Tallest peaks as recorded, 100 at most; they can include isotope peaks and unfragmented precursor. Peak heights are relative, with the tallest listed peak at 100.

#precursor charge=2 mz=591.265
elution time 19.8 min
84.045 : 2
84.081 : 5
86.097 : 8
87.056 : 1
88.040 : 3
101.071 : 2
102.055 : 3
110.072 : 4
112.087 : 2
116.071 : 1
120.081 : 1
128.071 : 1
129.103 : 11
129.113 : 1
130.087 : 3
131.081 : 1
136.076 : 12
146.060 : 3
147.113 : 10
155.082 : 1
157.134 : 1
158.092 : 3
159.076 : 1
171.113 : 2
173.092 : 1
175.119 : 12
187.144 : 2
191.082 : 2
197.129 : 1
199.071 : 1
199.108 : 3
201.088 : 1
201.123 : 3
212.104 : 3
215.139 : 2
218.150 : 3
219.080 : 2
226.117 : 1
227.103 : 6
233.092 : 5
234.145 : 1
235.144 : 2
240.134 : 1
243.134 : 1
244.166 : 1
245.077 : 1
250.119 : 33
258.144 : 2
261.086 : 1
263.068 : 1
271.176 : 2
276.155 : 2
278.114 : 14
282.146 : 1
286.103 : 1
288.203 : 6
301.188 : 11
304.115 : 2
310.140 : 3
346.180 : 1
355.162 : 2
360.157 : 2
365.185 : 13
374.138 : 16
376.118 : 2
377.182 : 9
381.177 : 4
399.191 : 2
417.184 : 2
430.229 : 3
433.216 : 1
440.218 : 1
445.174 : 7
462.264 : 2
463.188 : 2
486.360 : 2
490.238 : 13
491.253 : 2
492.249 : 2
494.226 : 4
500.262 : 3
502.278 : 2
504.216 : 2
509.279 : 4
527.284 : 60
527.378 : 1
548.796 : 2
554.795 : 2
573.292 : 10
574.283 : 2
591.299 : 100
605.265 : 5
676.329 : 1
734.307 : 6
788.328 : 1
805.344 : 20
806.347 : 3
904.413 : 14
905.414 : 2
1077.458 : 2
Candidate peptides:
1. NYVAEDGSGNR [99%]
Monoisotopic mass: 1180.5109 Da
Bond coverage: 8 of 10
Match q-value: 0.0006
Taxon: Caenorhabditis elegans
Order taken from the database: N1-Y2, G9-N10
Annotated peaks:
a_2 250.119
y_8 805.344
y_9 904.413
b_2 278.114
y_5 490.238
y_1 175.119
immonium Y 136.076
b_3 377.182
y_7 734.307
y_6 605.265
y_1-NH3 158.092
immonium D 88.040
immonium E 102.055
y_8 13C 806.347
b_3-NH3 360.157
immonium E-H2O 84.045
y_9 13C 905.414
immonium R-NH3 112.087
b_2-NH3 261.086
y_3 346.180
a_1 87.056
immonium R 129.113
y_4 433.216

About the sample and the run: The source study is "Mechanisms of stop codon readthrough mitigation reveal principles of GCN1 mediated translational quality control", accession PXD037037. Species in the dataset: Caenorhabditis elegans and Homo sapiens. Digestion was done with trypsin. These are HCD spectra acquired on Q Exactive HF.